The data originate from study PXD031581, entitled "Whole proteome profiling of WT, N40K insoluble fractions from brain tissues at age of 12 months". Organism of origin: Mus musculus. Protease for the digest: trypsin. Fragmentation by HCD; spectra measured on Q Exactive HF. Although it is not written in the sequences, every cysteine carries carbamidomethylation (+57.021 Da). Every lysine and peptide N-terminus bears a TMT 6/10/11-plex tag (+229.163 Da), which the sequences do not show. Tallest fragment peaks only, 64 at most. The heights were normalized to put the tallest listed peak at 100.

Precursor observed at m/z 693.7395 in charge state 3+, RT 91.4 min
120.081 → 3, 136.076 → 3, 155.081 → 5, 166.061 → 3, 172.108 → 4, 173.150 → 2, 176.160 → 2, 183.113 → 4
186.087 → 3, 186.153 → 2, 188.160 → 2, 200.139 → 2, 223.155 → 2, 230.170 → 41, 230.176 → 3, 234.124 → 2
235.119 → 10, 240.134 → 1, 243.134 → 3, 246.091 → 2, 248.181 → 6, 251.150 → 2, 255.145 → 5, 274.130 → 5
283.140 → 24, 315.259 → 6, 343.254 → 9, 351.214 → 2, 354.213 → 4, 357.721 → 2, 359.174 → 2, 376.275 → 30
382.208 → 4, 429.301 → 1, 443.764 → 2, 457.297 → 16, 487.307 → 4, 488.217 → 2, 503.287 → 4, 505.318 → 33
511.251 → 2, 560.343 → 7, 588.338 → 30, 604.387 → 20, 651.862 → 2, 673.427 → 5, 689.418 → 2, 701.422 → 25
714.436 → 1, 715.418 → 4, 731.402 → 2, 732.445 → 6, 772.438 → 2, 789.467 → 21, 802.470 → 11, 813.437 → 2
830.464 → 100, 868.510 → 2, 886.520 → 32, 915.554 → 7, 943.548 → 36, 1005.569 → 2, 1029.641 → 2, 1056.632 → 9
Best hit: LNMLEIIHPGQVEK
How sure: 99%
Modifications: only the fixed ones
Formula: C88[13C]8H161N21[15N]2O25S
Matched intensity: 90%
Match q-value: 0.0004
Protein match: IQ calmodulin-binding motif-containing protein 1 (Iqcb1, Q8BP00)
Measured neutral mass: 2078.197 Da
Marked peaks:
376.275,y_1
505.318,y_2
604.387,y_3
732.445,y_4
789.467,y_5
886.520,y_6
443.764,y_6^2
343.254,b_1
457.297,b_2
588.338,b_3
701.422,b_4
830.464,b_5
943.548,b_6
1056.632,b_7
487.307,y_2-H2O
714.436,y_4-H2O
715.418,y_4-NH3
357.721,y_4-H2O^2
772.438,y_5-NH3
868.510,y_6-H2O
1005.569,y_7-H2O
503.287,y_7-H2O^2
813.437,b_5-NH3
315.259,a_1
429.301,a_2
560.343,a_3
673.427,a_4
802.470,a_5
915.554,a_6
155.081,int PG
186.087,int GQ
223.155,int IH-CO
235.119,int HP
243.134,int LE
246.091,int NM
251.150,int IH
283.140,int PGQ
359.174,int NML
382.208,int PGQV
488.217,int NMLE
511.251,int PGQVE
230.170,intact tag